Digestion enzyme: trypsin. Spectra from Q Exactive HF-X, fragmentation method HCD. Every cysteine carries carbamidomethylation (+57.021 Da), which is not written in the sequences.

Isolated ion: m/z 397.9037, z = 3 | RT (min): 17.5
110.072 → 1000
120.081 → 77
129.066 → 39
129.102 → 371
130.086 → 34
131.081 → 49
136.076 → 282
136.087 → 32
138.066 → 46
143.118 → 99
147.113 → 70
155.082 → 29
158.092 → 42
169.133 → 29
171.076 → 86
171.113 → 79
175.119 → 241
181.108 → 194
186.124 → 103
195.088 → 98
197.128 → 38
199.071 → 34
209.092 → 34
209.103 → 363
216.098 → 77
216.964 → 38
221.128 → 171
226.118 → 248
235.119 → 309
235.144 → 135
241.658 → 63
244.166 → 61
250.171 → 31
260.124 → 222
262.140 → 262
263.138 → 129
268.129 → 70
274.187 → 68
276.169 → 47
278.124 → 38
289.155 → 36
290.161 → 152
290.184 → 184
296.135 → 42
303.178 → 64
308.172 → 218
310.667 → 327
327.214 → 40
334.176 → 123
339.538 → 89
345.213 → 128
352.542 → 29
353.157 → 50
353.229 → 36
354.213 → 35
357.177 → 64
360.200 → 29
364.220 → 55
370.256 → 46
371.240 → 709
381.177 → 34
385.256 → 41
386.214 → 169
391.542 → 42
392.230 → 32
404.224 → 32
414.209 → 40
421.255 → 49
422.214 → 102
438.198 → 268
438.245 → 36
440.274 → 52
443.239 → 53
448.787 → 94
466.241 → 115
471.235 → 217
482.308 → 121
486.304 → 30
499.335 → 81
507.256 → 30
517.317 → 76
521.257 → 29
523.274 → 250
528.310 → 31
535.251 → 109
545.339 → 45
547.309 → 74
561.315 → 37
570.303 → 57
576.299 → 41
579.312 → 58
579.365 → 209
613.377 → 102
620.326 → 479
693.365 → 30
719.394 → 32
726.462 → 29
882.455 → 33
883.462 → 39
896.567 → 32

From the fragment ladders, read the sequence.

Precursor m/z 397.9037 at 3+ works out to 1190.689 Da neutral mass.

y series, read from the C-terminus, beginning at water plus a proton (19.018):
y1 175.119: +156.101 = R
y2 274.187: +99.068 = V
y3 371.240: +97.053 = P
y4 499.335: +128.095 = K
y5 613.377: +114.042 = N
y6 726.462: +113.085 = L/I
y8 896.567: +170.105 = a mass that would fit A + V, or G + L/I
Delta mass, final y ion to intact peptide (MH+): 295.13 = an unassigned stretch

b fragments, read from the N-terminus, starting with one proton (1.007):
b ion 296.135: +295.128 = an unassigned stretch
b ion 353.157: +57.022 = G
b ion 466.241: +113.084 = L/I
b ion 693.365: +227.124 = a mass that would fit A + R, or L/I + N, or Q + V

These steps get as far as [gap 295.128]GLLNKPVR, leaving the gaps open. Mass does not tell L from I, so L stands for either.

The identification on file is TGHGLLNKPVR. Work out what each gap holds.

TGH weighs 295.128, for the gap of 295.128.
The whole peptide comes to 1190.688 Da, against 1190.689 measured.

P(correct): 99%
Ions assigned:
- imm H, 110.072
- y_3, 371.240
- y_1, 175.119
- int. HGL, 308.172
- y_9+++, 345.213
- y_4-NH3, 482.308
- b_5, 466.241
- y_3++, 186.124
- y_5, 613.377
- y_8++, 448.787
- y_4, 499.335
- y_9++, 517.317
- y_2, 274.187
- y_4-NH3++, 241.658
- y_10+++, 364.220
- y_8-NH3++, 440.274
- b_4, 353.157
- int. HGLL, 421.255
- a_2, 131.081
- b_3, 296.135
- y_1-NH3, 158.092
- b_3-H2O, 278.124
- b_6-H2O, 561.315
- y_3-H2O, 353.229
- a_5, 438.245
- y_3-NH3, 354.213
- y_8, 896.567
- parent-NH3+++, 392.230
- y_4++, 250.171
- b_7, 693.365
- y_6, 726.462